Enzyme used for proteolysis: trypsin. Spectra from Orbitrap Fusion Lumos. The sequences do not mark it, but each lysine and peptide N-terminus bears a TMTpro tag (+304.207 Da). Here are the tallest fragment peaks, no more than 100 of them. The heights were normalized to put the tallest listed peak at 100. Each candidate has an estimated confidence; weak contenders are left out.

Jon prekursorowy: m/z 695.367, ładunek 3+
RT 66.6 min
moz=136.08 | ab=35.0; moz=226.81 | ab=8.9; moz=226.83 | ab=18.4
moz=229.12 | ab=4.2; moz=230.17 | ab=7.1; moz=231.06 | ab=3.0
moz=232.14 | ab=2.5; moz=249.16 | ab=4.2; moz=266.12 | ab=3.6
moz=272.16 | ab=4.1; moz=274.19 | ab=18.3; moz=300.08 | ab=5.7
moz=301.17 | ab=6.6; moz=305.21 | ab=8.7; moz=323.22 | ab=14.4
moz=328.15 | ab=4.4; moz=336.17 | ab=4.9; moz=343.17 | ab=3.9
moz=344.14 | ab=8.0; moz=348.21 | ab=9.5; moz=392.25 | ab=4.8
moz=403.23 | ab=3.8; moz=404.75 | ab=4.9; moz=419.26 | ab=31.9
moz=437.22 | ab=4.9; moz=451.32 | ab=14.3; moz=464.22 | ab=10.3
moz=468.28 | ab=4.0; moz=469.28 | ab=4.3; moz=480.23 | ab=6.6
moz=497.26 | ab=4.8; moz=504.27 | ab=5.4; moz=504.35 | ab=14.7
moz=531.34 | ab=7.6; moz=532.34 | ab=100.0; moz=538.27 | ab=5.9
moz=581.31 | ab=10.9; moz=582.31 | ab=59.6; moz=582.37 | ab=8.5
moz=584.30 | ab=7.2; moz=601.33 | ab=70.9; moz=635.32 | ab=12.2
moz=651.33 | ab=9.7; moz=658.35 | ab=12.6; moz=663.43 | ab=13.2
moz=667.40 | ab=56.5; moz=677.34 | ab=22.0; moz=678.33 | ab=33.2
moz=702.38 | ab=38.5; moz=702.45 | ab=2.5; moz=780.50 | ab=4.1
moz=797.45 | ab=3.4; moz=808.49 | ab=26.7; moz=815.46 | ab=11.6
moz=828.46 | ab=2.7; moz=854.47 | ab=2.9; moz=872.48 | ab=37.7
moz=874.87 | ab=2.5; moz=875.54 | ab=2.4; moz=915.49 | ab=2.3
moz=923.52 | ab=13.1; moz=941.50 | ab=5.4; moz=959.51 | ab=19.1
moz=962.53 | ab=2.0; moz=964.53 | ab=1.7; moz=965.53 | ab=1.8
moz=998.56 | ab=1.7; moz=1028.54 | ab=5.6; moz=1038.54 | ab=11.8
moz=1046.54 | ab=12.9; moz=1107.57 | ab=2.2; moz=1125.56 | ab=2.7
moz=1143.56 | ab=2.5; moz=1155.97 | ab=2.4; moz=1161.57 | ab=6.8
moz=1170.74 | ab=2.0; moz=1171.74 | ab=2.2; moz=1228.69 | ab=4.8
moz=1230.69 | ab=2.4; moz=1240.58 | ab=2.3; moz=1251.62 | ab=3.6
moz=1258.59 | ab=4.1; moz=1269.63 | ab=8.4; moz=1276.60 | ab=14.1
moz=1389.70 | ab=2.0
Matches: {"NIYIDDSSGLTPTEVR": "99%"}
Modifications: only the fixed ones | Monoisotopic mass: 2083.0758 Da | Backbone bonds with an ion: 13 of 15 | Precursor neutral mass: 2083.079 Da | Residues whose order the peaks leave open: Y3-I4, V15-R16
Fragment ions:
b(2)	532.34
y(5)	601.33
y(6)	702.38
y(8)	872.48
Imm-Y	136.08
b(1)	419.26
b(4)	808.49
y(9)	959.51
y(2)	274.19
a(2)	504.35
y(12)	1276.60
b(5)	923.52
y(10)	1046.54
b(6)	1038.54
y(7)	815.46
intact tag	305.21
b(9)	1269.63
IDD internal	344.14
y(5)-NH3	584.30
y(11)	1161.57
y(5) 2+	301.17
y(10)-H2O	1028.54
y(4)	504.27
y(9)-H2O	941.50
PTE internal	328.15
ID internal	229.12
GLT internal	272.16
y(12)-H2O	1258.59
a(4)	780.50
y(3)	403.23
b(9)-H2O	1251.62
y(7)-H2O	797.45
DD internal	231.06
y(8)-H2O	854.47
y(11)-H2O	1143.56
b(7)-H2O	1107.57